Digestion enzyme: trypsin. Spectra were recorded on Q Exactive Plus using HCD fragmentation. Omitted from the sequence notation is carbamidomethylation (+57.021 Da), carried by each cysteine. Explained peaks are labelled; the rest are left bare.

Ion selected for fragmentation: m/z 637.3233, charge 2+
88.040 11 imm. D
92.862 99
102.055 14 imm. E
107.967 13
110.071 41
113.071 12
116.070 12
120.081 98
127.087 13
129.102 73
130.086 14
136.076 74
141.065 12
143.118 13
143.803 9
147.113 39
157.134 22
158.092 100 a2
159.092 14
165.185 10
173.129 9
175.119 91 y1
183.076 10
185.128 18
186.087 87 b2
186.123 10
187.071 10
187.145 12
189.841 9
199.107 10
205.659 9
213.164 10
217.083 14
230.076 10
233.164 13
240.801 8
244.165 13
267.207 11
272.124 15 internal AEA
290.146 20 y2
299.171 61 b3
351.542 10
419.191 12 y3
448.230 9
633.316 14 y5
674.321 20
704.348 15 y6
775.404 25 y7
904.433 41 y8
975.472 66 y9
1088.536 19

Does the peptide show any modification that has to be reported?
No, there is none to report.

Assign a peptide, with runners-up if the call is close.
NALAEAATLEDR (99%)

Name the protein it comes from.
Anhydro-N-acetylmuramic acid kinase (anmK, A0ABX6EDS7, Methylocystis rosea), residues 51 to 62.

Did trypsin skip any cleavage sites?
Missed cleavages: none.

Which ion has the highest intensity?
That peak, m/z 158.092, is a2: the first 2 residues (NA), charge 1+, minus CO.

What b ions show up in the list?
b2 and b3.